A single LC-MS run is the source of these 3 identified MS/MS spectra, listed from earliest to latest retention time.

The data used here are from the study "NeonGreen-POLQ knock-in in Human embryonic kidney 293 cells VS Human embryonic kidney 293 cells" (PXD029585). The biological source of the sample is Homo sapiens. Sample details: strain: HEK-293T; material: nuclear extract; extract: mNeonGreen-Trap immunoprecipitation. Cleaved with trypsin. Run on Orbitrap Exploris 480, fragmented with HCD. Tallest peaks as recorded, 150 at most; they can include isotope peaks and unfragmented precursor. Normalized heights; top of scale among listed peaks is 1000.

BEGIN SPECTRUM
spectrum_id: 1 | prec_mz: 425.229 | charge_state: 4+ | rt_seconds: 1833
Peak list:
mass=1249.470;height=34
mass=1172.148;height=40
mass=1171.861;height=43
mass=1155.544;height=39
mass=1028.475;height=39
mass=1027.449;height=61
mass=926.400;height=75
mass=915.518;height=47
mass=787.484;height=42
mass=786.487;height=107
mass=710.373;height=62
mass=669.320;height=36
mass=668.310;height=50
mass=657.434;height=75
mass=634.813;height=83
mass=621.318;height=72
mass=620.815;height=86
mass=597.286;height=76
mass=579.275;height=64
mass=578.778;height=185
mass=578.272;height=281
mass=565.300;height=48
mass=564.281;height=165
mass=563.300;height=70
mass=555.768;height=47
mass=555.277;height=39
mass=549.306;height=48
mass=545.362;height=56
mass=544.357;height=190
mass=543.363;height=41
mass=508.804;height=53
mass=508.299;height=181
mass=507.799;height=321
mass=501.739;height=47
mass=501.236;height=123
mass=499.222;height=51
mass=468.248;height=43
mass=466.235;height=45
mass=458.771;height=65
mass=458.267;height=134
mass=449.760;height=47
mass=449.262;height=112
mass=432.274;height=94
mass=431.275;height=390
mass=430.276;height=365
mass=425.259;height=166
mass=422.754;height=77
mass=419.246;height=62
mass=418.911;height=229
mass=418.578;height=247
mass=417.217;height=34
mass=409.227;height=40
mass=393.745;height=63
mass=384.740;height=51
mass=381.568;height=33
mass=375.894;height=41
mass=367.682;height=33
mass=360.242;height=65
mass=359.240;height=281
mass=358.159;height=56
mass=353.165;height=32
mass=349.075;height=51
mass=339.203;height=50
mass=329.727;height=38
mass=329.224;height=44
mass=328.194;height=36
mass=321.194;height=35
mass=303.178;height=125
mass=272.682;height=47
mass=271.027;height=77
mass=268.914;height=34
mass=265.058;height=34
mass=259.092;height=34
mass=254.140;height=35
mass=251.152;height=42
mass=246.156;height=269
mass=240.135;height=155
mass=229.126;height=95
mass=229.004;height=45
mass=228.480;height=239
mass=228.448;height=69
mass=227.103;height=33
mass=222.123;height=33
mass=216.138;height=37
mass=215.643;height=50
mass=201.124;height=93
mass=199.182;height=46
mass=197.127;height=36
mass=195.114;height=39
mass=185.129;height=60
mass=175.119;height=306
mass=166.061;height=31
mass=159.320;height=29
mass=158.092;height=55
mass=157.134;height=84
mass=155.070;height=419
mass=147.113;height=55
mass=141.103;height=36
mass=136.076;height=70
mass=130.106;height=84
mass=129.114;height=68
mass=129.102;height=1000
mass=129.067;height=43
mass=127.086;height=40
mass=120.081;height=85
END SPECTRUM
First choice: KTEEGGDRGAPGLALAR (90%)
Fragment ions:
m/z 175.119: y1 +R
m/z 246.156: y2 +A
m/z 359.240: y3 +L
m/z 430.276: y4 +A
m/z 215.643: y4²⁺
m/z 543.363: y5 +L
m/z 384.740: y8²⁺ +APG
m/z 501.236: b10²⁺
m/z 1155.544: b12 +PG
m/z 578.272: b12²⁺
m/z 634.813: b13²⁺ +L
m/z 158.092: y1-NH3
m/z 339.203: int(APGL)
m/z 129.114: Imm-R
m/z 360.242: y3 iso1
m/z 501.739: b10²⁺ iso1
m/z 578.778: b12²⁺ iso1
m/z 579.275: b12²⁺ iso2

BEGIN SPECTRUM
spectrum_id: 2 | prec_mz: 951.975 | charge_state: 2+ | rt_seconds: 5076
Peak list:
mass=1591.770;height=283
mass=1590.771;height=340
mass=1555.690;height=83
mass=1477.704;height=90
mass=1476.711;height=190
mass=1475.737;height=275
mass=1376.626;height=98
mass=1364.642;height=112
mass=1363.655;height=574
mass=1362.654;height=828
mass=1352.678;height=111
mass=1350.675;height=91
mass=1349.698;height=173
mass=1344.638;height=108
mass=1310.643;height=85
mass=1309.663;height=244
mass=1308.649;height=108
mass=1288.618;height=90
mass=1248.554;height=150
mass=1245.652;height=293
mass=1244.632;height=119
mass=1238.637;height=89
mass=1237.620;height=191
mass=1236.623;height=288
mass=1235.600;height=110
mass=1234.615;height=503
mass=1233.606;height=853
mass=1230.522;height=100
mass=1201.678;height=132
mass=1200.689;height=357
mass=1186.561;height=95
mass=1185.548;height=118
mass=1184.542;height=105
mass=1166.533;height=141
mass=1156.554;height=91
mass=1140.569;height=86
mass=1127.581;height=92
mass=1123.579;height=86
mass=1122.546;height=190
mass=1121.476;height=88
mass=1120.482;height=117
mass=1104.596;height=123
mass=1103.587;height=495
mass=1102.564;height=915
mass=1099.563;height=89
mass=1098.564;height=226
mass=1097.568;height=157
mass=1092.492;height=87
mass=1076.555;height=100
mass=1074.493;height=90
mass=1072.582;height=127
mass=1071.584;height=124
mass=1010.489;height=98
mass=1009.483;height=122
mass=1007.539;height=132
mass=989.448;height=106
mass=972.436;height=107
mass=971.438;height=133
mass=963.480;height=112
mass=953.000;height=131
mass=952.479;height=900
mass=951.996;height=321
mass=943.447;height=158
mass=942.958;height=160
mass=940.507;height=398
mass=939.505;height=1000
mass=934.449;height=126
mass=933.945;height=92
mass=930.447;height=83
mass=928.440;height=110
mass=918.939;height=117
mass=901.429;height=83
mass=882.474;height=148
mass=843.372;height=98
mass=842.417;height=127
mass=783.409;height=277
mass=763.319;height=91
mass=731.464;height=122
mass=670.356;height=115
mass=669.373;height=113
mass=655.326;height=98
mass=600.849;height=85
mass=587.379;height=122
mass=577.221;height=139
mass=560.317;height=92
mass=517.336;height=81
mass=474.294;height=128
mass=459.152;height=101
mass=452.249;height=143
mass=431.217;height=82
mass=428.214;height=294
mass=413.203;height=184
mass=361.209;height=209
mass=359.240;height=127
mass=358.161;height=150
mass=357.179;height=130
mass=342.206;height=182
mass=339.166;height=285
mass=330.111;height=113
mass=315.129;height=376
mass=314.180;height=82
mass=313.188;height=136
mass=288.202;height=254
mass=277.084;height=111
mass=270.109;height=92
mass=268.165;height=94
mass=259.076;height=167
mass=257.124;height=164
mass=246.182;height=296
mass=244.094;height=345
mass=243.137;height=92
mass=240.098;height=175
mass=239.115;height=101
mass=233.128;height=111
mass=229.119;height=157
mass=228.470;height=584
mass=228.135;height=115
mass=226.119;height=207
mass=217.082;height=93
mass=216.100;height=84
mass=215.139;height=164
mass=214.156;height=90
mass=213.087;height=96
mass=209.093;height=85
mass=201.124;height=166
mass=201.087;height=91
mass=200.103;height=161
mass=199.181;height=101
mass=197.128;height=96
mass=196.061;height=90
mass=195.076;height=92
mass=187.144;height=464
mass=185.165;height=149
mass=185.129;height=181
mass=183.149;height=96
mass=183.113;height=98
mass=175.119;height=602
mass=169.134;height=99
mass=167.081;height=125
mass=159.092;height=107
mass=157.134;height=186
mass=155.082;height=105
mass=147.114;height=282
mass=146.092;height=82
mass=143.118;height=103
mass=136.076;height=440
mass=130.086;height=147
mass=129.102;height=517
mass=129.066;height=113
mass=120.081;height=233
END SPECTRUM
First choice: IAQDLEMYGVNYFAIR (99%)
Fragment ions:
m/z 175.119: y1 +R
m/z 288.202: y2 +I
m/z 359.240: y3 +A
m/z 669.373: y5 +YF
m/z 783.409: y6 +N
m/z 882.474: y7 +V
m/z 939.505: y8 +G
m/z 1102.564: y9 +Y
m/z 1233.606: y10 +M
m/z 1362.654: y11 +E
m/z 1475.737: y12 +L
m/z 1590.771: y13 +D
m/z 185.129: b2 +IA
m/z 313.188: b3 +Q
m/z 428.214: b4 +D
m/z 1344.638: y11-H2O
m/z 157.134: a2
m/z 942.958: prec-H2O²⁺
m/z 315.129: int(AQD)
m/z 357.179: int(QDL)
m/z 358.161: int(DLE)
m/z 120.081: Imm-F
m/z 136.076: Imm-Y
m/z 940.507: y8 iso1
m/z 1234.615: y10 iso1
m/z 1363.655: y11 iso1
m/z 1591.770: y13 iso1
Likely also present: EM[Oxidation]AEIRDQMQQQLNDYEQLLDVK/3 at m/z 951.78, with y1 147.114, y2 246.182, b2 277.084, y3 361.209, y4 474.294, y5 587.379, y8 1007.539, b9 1120.482, y11 1349.698

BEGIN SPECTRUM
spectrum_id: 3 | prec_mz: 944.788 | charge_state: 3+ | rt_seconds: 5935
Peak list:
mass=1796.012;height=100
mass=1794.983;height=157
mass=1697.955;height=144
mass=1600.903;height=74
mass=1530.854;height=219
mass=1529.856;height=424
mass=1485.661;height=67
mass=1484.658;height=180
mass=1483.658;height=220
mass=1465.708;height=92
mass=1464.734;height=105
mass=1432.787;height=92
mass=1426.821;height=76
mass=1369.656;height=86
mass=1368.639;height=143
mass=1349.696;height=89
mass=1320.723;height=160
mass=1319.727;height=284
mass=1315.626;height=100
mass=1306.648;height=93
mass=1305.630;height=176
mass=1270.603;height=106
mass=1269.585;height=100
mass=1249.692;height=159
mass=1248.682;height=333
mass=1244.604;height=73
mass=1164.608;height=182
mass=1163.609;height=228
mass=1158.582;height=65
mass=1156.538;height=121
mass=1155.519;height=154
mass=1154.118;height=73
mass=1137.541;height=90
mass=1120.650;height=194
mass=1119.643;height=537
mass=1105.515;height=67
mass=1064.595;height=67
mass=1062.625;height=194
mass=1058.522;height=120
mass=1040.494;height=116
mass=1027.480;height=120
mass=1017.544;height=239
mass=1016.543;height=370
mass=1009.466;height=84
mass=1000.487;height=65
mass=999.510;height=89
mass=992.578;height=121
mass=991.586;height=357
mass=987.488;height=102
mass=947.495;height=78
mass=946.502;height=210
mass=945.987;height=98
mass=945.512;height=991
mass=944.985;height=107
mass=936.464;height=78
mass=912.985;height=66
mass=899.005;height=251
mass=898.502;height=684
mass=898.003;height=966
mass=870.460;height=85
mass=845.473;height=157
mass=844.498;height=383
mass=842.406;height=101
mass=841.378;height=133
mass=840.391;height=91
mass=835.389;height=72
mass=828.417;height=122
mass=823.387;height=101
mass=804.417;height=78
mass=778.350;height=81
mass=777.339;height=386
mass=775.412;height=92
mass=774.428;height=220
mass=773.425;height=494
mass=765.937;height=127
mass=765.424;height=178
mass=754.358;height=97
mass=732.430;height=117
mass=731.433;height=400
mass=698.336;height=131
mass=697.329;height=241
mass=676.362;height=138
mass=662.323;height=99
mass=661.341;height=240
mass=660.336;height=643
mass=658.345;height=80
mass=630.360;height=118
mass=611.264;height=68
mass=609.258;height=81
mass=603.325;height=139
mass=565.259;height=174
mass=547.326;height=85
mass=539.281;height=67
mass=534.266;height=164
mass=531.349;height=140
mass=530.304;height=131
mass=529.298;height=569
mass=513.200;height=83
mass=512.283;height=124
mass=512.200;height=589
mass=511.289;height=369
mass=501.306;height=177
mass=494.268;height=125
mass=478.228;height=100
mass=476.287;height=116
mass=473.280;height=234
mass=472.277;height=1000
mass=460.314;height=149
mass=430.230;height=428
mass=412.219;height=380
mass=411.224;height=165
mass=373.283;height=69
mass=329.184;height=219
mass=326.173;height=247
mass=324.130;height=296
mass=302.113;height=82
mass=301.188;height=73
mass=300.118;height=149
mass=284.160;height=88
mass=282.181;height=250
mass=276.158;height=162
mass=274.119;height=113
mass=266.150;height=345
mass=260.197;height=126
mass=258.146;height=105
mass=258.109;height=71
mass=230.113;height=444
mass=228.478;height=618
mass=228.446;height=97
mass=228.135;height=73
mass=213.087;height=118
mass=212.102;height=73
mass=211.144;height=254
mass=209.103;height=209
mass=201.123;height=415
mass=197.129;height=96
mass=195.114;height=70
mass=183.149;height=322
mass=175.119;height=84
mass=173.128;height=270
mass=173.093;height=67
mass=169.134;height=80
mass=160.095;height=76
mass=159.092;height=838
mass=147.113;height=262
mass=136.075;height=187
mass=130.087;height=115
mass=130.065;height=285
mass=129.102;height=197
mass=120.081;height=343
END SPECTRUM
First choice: AHDPLYGSWQGGVDWFATAIGMPVEK (99%)
Fragment ions:
m/z 147.113: y1 +K
m/z 276.158: y2 +E
m/z 472.277: y4 +PV
m/z 603.325: y5 +M
m/z 660.336: y6 +G
m/z 773.425: y7 +I
m/z 1016.543: y10 +ATA
m/z 1163.609: y11 +F
m/z 1349.696: y12 +W
m/z 1464.734: y13 +D
m/z 209.103: b2 +AH
m/z 324.130: b3 +D
m/z 534.266: b5 +PL
m/z 697.329: b6 +Y
m/z 754.358: b7 +G
m/z 841.378: b8 +S
m/z 1027.480: b9 +W
m/z 1155.519: b10 +Q
m/z 1269.585: b12 +GG
m/z 1368.639: b13 +V
m/z 1483.658: b14 +D
m/z 835.389: b15²⁺ +W
m/z 129.102: y1-H2O
m/z 130.087: y1-NH3
m/z 258.146: y2-H2O
m/z 999.510: y10-NH3
m/z 987.488: y18-H2O²⁺
m/z 823.387: b8-H2O
m/z 1009.466: b9-H2O
m/z 1270.603: b24-NH3²⁺
m/z 326.173: int(DPL)
m/z 120.081: Imm-F
m/z 136.075: Imm-Y
m/z 159.092: Imm-W
m/z 160.095: Imm-W iso1
m/z 473.280: y4 iso1
m/z 661.341: y6 iso1
m/z 698.336: b6 iso1
m/z 774.428: y7 iso1
m/z 1017.544: y10 iso1
m/z 1164.608: y11 iso1
m/z 1484.658: b14 iso1
m/z 1485.661: b14 iso2
Likely also present: TVTQVPSDPDPPAPLAEGAFLAEASLLK/3 at m/z 945.50, with b2 201.123, y2 260.197, y3 373.283, b4 430.230, y4 460.314, b5 529.298, y5 531.349, y7 731.433, y9 991.586, b10 1040.494, y10 1062.625, y11 1119.643, b11 1137.541, y12 1248.682, b13 1305.630, y13 1319.727, y15 1529.856, y16 1600.903, y17 1697.955